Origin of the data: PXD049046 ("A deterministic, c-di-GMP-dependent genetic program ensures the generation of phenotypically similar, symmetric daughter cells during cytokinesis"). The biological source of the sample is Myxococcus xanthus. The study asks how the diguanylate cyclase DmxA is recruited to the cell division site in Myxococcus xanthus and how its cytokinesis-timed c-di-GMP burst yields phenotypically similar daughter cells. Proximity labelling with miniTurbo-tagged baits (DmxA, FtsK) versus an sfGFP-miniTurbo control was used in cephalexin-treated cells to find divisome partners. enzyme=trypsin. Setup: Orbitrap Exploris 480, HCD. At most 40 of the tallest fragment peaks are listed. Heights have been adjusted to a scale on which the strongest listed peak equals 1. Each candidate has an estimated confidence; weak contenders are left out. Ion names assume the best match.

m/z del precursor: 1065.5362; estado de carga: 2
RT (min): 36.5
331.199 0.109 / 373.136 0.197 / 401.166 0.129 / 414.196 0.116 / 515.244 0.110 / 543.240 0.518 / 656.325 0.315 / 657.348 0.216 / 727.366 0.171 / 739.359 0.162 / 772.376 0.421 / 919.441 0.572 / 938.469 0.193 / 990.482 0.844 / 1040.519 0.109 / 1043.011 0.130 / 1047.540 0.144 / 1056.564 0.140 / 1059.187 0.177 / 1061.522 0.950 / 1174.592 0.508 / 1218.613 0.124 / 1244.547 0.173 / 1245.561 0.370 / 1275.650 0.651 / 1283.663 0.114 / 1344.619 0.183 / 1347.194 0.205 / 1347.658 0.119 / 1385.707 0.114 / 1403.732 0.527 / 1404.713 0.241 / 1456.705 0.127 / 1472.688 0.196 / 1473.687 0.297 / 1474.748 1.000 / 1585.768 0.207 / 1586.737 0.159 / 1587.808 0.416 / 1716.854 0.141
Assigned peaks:
657.35 → y3+ +QK[Biotin]R
772.38 → y4+ +D
919.44 → y5+ +F
990.48 → y6+ +A
1061.52 → y7+ +A
1174.59 → y8+ +L
1275.65 → y9+ +T
1403.73 → y10+ +Q
1474.75 → y11+ +A
1587.81 → y12+ +I
1716.85 → y13+ +E
414.20 → b4+
543.24 → b5+ +E
656.33 → b6+ +I
727.37 → b7+ +A
1385.71 → y10-H2O+
938.47 → b9-H2O+
1456.71 → b14-NH3+
515.24 → a5+
373.14 → internal NEE
Peptide call: AVNEEIAQTLAAFDQK[Biotin]R (confidence 90%)
Modified residues: biotinylation on K16 | Elemental formula: C92H148N26O30S | Explained intensity: 70% | Order not fixed by the main ion series: A1-E4, Q15-R17